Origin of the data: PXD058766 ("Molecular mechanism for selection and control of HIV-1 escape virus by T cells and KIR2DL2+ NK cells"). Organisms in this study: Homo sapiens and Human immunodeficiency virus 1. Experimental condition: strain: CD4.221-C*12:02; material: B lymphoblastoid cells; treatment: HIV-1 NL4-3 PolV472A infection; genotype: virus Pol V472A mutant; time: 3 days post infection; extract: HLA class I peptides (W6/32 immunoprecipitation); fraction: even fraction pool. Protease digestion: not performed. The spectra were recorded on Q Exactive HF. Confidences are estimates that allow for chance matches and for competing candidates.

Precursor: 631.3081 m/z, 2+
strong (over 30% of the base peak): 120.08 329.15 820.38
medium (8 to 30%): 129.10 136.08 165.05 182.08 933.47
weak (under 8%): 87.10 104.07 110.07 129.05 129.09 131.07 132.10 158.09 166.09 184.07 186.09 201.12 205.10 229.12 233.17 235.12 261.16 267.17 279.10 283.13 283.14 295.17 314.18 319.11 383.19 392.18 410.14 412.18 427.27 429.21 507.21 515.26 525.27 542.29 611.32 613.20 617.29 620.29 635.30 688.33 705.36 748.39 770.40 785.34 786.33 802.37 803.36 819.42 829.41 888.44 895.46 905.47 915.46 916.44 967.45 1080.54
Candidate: NAKDLYDIFY (confidence 99%)
Precursor error: -0.8 ppm; Explained intensity: 76%; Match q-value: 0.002; Protein's organism: Homo sapiens
What each peak is: imm(F) (120.08), imm(Y) (136.08), a2 (158.09), y1 (182.08), b2 (186.09), internal-DL-CO (201.12), internal-DL (229.12), internal-IF-CO (233.17), internal-IF (261.16), internal-YD (279.10), b3 (314.18), y2 (329.15), internal-DLY (392.18), b4-NH3 (412.18), b4 (429.21), internal-DLYD (507.21), b5-NH3 (525.27), b5 (542.29), b6-NH3 (688.33), b6 (705.36), b7-H2O (802.37), b7-NH3 (803.36), b7 (820.38), a8 (905.47), b8-H2O (915.46), b8-NH3 (916.44), b8 (933.47), b9 (1080.54)